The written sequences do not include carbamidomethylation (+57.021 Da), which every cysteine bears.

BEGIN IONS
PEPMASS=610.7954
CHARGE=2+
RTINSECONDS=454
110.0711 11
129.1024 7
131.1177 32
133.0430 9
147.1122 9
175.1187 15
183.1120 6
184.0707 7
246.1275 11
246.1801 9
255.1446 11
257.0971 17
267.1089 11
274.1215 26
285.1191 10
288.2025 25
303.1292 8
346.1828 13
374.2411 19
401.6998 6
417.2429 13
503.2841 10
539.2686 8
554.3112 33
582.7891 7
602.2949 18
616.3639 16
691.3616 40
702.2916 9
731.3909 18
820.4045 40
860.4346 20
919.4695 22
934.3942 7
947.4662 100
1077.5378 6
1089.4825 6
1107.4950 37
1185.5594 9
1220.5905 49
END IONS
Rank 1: ICSEDLEGAVK (99%)
PTMs: only the fixed ones
Elemental formula: C50H85N13O20S
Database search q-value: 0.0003
Order not fixed by the main ion series: G8-A9
Fragment ions: 129.1024 y1-18, 133.0430 Imm-C(cam), 147.1122 y1, 246.1275 a2, 246.1801 y2, 274.1215 b2, 374.2411 y4, 503.2841 y5, 616.3639 y6, 731.3909 y7, 860.4346 y8, 947.4662 y9, 1089.4825 y10-18, 1107.4950 y10

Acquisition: Sample conditions: material: cells. The peptides result from digestion with trypsin. Instrument of acquisition: Orbitrap Fusion Lumos.